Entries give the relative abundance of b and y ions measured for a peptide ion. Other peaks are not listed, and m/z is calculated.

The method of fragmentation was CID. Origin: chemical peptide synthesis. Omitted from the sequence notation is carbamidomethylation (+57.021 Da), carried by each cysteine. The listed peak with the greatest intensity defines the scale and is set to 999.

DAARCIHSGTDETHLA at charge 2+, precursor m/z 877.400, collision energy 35
258.108   4 (b(3))
340.198   52 (y(3))
414.210   37 (b(4))
422.196   9 (y(8)++)
441.246   52 (y(4))
534.241   12 (y(10)++)
535.246   10 (b(10)++)
570.288   100 (y(5))
574.240   37 (b(5))
592.759   66 (b(11)++)
657.281   46 (b(12)++)
685.315   37 (y(6))
687.324   125 (b(6))
707.804   125 (b(13)++)
748.849   34 (y(13)++)
776.334   999 (b(14)++)
784.368   97 (y(14)++)
786.363   66 (y(7))
819.886   567 (y(15)++)
824.383   441 (b(7))
832.876   901 (b(15)++)
843.384   90 (y(8))
911.415   102 (b(8))
930.416   131 (y(9))
968.437   19 (b(9))
1067.475   131 (y(10))
1069.484   55 (b(10))
1180.559   22 (y(11))
1184.511   369 (b(11))
1313.554   152 (b(12))
1340.590   31 (y(12))
1414.602   86 (b(13))
1496.691   1 (y(13))
1551.661   1 (b(14))
1567.728   2 (y(14))

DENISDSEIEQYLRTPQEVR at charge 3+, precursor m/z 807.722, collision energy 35
245.077   22 (b(2))
266.148   3 (y(4)++)
274.187   5 (y(2))
359.120   65 (b(3))
365.198   2 (y(6)++)
403.230   4 (y(3))
443.249   21 (y(7)++)
472.204   66 (b(4))
499.791   11 (y(8)++)
531.289   4 (y(4))
559.236   22 (b(5))
581.322   22 (y(9)++)
628.341   28 (y(5))
645.352   36 (y(10)++)
674.263   24 (b(6))
709.873   35 (y(11)++)
729.389   32 (y(6))
761.295   38 (b(7))
766.415   75 (y(12)++)
830.936   58 (y(13)++)
846.889   30 (b(14)++)
874.452   108 (y(14)++)
885.490   22 (y(7))
890.337   25 (b(8))
897.413   27 (b(15)++)
931.966   182 (y(15)++)
975.482   999 (y(16)++)
998.574   14 (y(8))
1003.421   23 (b(9))
1009.969   22 (b(17)++)
1032.024   152 (y(17)++)
1074.490   15 (b(18)++)
1089.045   216 (y(18)++)
1124.024   22 (b(19)++)
1132.464   12 (b(10))
1153.567   8 (y(19)++)
1161.637   6 (y(9))
1260.523   5 (b(11))
1289.696   1 (y(10))
1418.739   1 (y(11))
1423.586   4 (b(12))
1536.670   2 (b(13))
1660.865   1 (y(13))
1692.771   1 (b(14))
1747.897   2 (y(14))

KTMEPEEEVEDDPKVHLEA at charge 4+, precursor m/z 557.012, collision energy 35
181.099   3 (b(3)++)
219.098   4 (y(2))
230.150   18 (b(2))
235.124   2 (y(4)++)
245.620   7 (b(4)++)
265.157   1 (y(7)+++)
294.147   23 (b(5)++)
303.499   3 (y(8)+++)
332.182   11 (y(3))
348.706   3 (y(6)++)
358.668   111 (b(6)++)
361.190   64 (b(3))
397.232   298 (y(7)++)
417.879   164 (y(11)+++)
423.189   146 (b(7)++)
454.745   198 (y(8)++)
469.241   45 (y(4))
487.710   260 (b(8)++)
490.233   496 (b(4))
503.907   127 (y(13)+++)
512.259   305 (y(9)++)
537.245   326 (b(9)++)
546.921   9 (y(14)+++)
553.247   1 (b(14)+++)
568.309   71 (y(5))
576.780   966 (y(10)++)
579.272   182 (y(15)+++)
586.270   12 (b(15)+++)
587.286   47 (b(5))
601.766   48 (b(10)++)
622.286   63 (y(16)+++)
626.314   999 (y(11)++)
659.279   23 (b(11)++)
665.967   33 (y(17)+++)
669.651   28 (b(17)+++)
690.836   901 (y(12)++)
696.404   15 (y(6))
699.649   58 (y(18)+++)
712.665   70 (b(18)+++)
716.328   369 (b(6))
716.793   369 (b(12)++)
755.357   952 (y(13)++)
765.319   4 (b(13)++)
793.457   25 (y(7))
819.878   38 (y(14)++)
829.367   8 (b(14)++)
845.371   99 (b(7))
868.405   28 (y(15)++)
908.484   8 (y(8))
947.430   5 (b(16)++)
974.414   78 (b(8))
998.446   1 (y(17)++)
1023.511   4 (y(9))
1068.494   1 (b(18)++)
1073.482   8 (b(9))
1152.553   1 (y(10))
1202.525   1 (b(10))
1317.552   1 (b(11))
1380.664   1 (y(12))

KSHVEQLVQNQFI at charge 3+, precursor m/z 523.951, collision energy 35
177.100   1 (b(3)++)
216.134   1 (b(2))
279.170   132 (y(2))
291.156   2 (b(5)++)
353.193   3 (b(3))
355.185   11 (b(6)++)
407.229   8 (y(3))
411.727   31 (b(7)++)
452.262   10 (b(4))
461.261   107 (b(8)++)
581.304   4 (b(5))
582.312   25 (b(10)++)
646.341   617 (b(11)++)
649.330   39 (y(5))
709.363   5 (b(6))
719.875   999 (b(12)++)
748.399   5 (y(6))
822.447   4 (b(7))
861.483   5 (y(7))
921.515   6 (b(8))
989.541   1 (y(8))
1049.574   1 (b(9))
1118.584   1 (y(9))
1163.617   1 (b(10))
1291.675   1 (b(11))

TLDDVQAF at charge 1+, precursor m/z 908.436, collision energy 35
330.166   55 (b(3))
365.182   141 (y(3))
445.193   52 (b(4))
464.250   20 (y(4))
544.261   181 (b(5))
579.277   26 (y(5))
672.320   450 (b(6))
694.304   40 (y(6))
743.357   999 (b(7))
807.388   9 (y(7))